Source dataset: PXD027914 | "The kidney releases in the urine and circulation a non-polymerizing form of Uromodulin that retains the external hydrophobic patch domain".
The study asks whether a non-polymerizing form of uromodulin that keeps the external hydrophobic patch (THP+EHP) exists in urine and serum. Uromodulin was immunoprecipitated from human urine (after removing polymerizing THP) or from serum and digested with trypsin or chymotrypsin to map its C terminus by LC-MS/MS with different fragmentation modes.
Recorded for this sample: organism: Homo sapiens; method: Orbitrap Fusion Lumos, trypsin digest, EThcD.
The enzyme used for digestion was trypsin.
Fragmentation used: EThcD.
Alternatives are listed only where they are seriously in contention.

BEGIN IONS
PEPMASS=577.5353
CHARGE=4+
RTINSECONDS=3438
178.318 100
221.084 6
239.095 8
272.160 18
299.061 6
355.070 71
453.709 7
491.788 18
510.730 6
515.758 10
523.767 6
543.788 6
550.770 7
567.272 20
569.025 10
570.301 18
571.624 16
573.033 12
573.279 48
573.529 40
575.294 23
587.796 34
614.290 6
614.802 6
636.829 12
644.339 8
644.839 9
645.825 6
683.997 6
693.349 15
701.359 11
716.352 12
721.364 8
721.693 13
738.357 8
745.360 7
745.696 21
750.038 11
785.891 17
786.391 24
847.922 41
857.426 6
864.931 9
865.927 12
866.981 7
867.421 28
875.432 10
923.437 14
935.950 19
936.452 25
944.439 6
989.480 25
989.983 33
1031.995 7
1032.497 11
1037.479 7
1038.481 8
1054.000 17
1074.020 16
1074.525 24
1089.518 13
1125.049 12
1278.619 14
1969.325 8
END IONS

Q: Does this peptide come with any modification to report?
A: No modification to report.

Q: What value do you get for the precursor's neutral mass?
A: Applying (m/z − 1.00728) × 4 yields 2306.112 Da.

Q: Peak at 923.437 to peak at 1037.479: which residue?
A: Spacing 114.042 -> asparagine (N), residue mass 114.043.

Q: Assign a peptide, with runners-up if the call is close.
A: GSLYHYANNLQRPYDPAEAK
Chance of being right: 0.99

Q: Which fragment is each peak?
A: 523.767 = y9++, 587.796 = y10++, 644.339 = y11++, 701.359 = y12++, 875.432 = y15++, 683.997 = y17+++, 721.693 = y18+++, 614.290 = z6, 515.758 = z9++, 693.349 = z12++, 785.891 = z14++, 867.421 = z15++, 935.950 = z16++, 1074.020 = z18++, 716.352 = z18+++, 745.360 = z19+++, 453.709 = b8++, 510.730 = b9++, 567.272 = b10++, 575.294 = c5, 738.357 = c6, 923.437 = c8, 1037.479 = c9, 1278.619 = c11, 847.922 = c14++, 989.480 = c17++, 1054.000 = c18++, 1089.518 = c19++, 936.452 = b16-H2O++, 573.033 = parent-H2O++++, 573.279 = parent-NH3++++, 573.529 = parent-NH3++++ M+1, 644.839 = y11++ M+1, 786.391 = z14++ M+1, 989.983 = c17++ M+1, 1038.481 = c9 M+1, 1074.525 = z18++ M+1

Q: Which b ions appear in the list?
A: b8, b9 and b10.

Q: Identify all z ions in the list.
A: z6, z9, z12, z14, z15, z16, z18 and z19.

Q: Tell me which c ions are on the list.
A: c5, c6, c8, c9, c11, c14, c17, c18 and c19.

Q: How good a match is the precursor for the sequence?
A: Expected m/z 577.5343; deviation +1.8 ppm.